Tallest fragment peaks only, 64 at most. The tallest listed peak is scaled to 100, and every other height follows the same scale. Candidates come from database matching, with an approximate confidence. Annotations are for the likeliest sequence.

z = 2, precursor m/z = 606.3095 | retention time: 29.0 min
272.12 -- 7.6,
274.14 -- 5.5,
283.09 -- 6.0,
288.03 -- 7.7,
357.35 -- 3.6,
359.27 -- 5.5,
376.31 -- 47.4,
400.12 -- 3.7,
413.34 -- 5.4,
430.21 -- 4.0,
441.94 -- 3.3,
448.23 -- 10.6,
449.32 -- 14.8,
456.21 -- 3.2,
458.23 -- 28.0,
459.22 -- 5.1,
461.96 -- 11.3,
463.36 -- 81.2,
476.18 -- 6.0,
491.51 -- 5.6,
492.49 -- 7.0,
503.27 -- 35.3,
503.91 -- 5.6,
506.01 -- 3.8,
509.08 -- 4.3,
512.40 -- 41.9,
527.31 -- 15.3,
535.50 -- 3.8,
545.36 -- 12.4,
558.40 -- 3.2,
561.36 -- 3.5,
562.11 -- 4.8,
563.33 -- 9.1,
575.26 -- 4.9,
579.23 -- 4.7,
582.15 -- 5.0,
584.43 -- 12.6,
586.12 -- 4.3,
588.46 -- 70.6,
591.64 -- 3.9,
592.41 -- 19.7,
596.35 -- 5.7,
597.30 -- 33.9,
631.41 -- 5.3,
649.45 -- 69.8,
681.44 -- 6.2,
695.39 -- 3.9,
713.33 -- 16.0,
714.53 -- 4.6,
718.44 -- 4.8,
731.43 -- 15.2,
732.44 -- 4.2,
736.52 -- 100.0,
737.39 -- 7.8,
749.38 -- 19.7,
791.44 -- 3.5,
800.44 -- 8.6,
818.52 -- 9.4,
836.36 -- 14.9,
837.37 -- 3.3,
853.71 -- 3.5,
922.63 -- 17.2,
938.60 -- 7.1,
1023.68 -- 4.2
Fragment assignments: 376.31 [y1+ +K(tmt)]; 463.36 [y2+ +S]; 592.41 [y3+ +E]; 649.45 [y4+ +G]; 736.52 [y5+ +S]; 922.63 [y6+ +W]; 461.96 [y6++]; 1023.68 [y7+ +T]; 512.40 [y7++]; 563.33 [b5+]; 749.38 [b7+ +GE]; 836.36 [b8+ +S]; 359.27 [y1-NH3+]; 631.41 [y4-H2O+]; 718.44 [y5-H2O+]; 272.12 [b3-H2O+]; 458.23 [b4-H2O+]; 545.36 [b5-H2O+]; 731.43 [b7-H2O+]; 818.52 [b8-H2O+]; 597.30 [parent-H2O++]; 459.22 [b4-H2O+ M+1]; 732.44 [b7-H2O+ M+1]; 737.39 [y5+ M+1]; 837.37 [b8+ M+1]
Assignment: TSTWSGESK(tmt) - 0.99
PTMs: a TMT 6/10/11-plex tag on K9
Theoretical neutral mass: 1210.6033 Da
Precursor mass error: +1.0 ppm
Explained intensity: 64%
Taxon: Mus musculus
Observed mass: 1210.604 Da

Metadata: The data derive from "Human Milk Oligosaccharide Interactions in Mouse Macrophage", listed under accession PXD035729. The sample was taken from Mus musculus. Experimental condition: strain: RAW 264.7; material: macrophage cells; extract: streptavidin enrichment of probe-crosslinked proteins. Digestion enzyme: trypsin. For these spectra the fragmentation method was CID. Fragment tolerance: 0.5 m/z.